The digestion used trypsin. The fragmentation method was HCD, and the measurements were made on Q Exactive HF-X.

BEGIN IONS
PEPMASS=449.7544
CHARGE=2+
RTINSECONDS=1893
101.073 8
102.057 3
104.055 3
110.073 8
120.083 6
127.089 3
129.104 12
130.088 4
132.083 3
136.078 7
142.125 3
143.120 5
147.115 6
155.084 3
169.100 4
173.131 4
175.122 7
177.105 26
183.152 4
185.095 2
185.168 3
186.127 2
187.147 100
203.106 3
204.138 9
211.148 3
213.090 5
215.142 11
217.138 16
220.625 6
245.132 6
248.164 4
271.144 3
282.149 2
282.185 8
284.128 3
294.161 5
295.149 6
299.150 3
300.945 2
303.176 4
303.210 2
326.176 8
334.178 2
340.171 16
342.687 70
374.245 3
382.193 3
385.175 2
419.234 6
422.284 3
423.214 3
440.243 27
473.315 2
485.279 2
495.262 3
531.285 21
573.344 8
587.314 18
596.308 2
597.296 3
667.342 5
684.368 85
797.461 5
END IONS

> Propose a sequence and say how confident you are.
- TIPFHQR [secure]

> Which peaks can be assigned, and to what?
imm. Q 101.073, imm. H 110.073, imm. F 120.083, y1 175.122, internal-IP-CO 183.152, a2 187.147, internal-IP 211.148, b2 215.142, internal-PF-CO 217.138, internal-PF 245.132, y4++ 294.161, y5-NH3++ 334.178, y5++ 342.687, internal-PFH 382.193, y3-NH3 423.214, y3 440.243, y4 587.314, y5-NH3 667.342, y5 684.368, y6 797.461

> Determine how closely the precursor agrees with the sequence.
From the calculated m/z, 449.7483, an error of +13.5 ppm follows.

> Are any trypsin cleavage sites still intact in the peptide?
No missed sites.